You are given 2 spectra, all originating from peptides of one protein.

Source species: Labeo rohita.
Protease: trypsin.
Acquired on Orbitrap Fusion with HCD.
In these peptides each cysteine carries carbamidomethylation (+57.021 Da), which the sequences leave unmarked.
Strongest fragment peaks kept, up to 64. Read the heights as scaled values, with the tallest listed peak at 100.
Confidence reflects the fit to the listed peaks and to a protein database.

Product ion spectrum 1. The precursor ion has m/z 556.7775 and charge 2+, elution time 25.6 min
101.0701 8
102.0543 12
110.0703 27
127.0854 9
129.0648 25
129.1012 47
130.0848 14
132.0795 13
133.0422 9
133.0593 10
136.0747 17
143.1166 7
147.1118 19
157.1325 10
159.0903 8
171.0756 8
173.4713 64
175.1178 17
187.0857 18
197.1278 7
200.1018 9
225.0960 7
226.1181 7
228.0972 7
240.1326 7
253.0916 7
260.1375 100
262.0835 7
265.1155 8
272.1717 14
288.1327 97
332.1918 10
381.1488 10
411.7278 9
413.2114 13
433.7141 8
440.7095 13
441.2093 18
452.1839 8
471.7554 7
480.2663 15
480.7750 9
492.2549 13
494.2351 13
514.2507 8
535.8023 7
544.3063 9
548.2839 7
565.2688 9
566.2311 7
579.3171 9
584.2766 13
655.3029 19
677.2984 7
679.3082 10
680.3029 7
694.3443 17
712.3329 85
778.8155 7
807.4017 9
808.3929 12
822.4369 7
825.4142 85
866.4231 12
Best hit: TWIGAHDANK
Certainty: firm, 99%
Labelled peaks:
101.0701 8 int GA-CO
102.0543 12 ?
110.0703 27 imm H
127.0854 9 ?
129.0648 25 int GA
129.1012 47 y1-H2O
130.0848 14 y1-NH3
132.0795 13 ?
133.0422 9 ?
133.0593 10 ?
136.0747 17 ?
143.1166 7 ?
147.1118 19 y1
157.1325 10 ?
159.0903 8 imm W
171.0756 8 ?
173.4713 64 ?
175.1178 17 ?
187.0857 18 ?
197.1278 7 ?
200.1018 9 ?
225.0960 7 int HD-CO
226.1181 7 ?
228.0972 7 ?
240.1326 7 ?
253.0916 7 int HD
260.1375 100 a2
262.0835 7 ?
265.1155 8 ?
272.1717 14 ?
288.1327 97 b2
332.1918 10 y3
381.1488 10 int GAHD
411.7278 9 ?
413.2114 13 y8(2+)
433.7141 8 ?
440.7095 13 ?
441.2093 18 ?
452.1839 8 ?
471.7554 7 ?
480.2663 15 ?
480.7750 9 ?
492.2549 13 ?
494.2351 13 ?
514.2507 8 ?
535.8023 7 ?
544.3063 9 ?
548.2839 7 ?
565.2688 9 ?
566.2311 7 ?
579.3171 9 ?
584.2766 13 y5
655.3029 19 ?
677.2984 7 ?
679.3082 10 ?
680.3029 7 ?
694.3443 17 ?
712.3329 85 y7
778.8155 7 ?
807.4017 9 y8-H2O
808.3929 12 y8-NH3
822.4369 7 ?
825.4142 85 y8
866.4231 12 ?

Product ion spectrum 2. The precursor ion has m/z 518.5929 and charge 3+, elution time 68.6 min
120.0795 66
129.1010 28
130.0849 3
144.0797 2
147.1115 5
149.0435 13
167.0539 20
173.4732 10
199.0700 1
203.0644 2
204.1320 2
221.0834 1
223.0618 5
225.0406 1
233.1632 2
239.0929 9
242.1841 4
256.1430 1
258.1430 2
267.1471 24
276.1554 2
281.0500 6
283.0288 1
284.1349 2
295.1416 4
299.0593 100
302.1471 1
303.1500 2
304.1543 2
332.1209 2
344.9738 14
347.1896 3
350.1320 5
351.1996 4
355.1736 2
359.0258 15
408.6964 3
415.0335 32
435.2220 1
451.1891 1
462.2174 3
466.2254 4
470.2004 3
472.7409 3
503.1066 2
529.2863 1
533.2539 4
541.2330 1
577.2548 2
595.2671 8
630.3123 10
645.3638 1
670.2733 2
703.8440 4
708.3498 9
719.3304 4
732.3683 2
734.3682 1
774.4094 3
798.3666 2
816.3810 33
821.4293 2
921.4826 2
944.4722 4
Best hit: FFSDLKPWADAEK
Certainty: firm, 99%
Labelled peaks:
120.0795 66 imm F
129.1010 28 y1-H2O
130.0849 3 y1-NH3
144.0797 2 ?
147.1115 5 y1
149.0435 13 ?
167.0539 20 ?
173.4732 10 ?
199.0700 1 ?
203.0644 2 ?
204.1320 2 ?
221.0834 1 ?
223.0618 5 ?
225.0406 1 ?
233.1632 2 ?
239.0929 9 ?
242.1841 4 ?
256.1430 1 ?
258.1430 2 y2-H2O
267.1471 24 a2
276.1554 2 y2
281.0500 6 ?
283.0288 1 ?
284.1349 2 ?
295.1416 4 b2
299.0593 100 ?
302.1471 1 ?
303.1500 2 ?
304.1543 2 ?
332.1209 2 int FSD-H2O
344.9738 14 ?
347.1896 3 y3
350.1320 5 int FSD
351.1996 4 ?
355.1736 2 int PWA
359.0258 15 ?
408.6964 3 y7(2+)
415.0335 32 ?
435.2220 1 ?
451.1891 1 ?
462.2174 3 y4
466.2254 4 ?
470.2004 3 int PWAD
472.7409 3 y8(2+)
503.1066 2 ?
529.2863 1 y9(2+)
533.2539 4 y5
541.2330 1 int PWADA
577.2548 2 ?
595.2671 8 ?
630.3123 10 y11(2+)
645.3638 1 ?
670.2733 2 int PWADAE
703.8440 4 y12(2+)
708.3498 9 ?
719.3304 4 y6
732.3683 2 ?
734.3682 1 ?
774.4094 3 ?
798.3666 2 y7-H2O
816.3810 33 y7
821.4293 2 ?
921.4826 2 ?
944.4722 4 y8

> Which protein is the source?
Ladderlectin (H4Q32_005527, A0ABQ8N228).

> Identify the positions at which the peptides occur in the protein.
FFSDLKPWADAEK (43-55), TWIGAHDANK (90-99).

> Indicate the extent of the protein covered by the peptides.
The covered part amounts to 23 of 178 residues (13%).